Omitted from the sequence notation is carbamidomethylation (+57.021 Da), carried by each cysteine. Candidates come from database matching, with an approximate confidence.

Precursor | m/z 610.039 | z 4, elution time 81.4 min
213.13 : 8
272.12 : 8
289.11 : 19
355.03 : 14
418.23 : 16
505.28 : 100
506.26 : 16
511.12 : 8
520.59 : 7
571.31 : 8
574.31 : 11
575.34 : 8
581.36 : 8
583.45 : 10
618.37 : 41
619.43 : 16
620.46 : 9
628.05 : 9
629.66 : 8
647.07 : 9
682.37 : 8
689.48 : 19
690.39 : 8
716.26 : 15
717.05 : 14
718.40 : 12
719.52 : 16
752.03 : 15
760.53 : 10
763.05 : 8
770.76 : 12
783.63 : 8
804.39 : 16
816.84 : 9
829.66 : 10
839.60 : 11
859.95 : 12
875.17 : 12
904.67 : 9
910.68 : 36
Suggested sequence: unknown
Observed mass: 2436.127 Da

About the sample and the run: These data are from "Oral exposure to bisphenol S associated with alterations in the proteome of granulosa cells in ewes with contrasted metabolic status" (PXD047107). The specimen is from Ovis aries. The peptides come from proteins digested with trypsin. Instrument = LTQ Orbitrap Velos. Fragment m/z values are accurate only to about 0.5.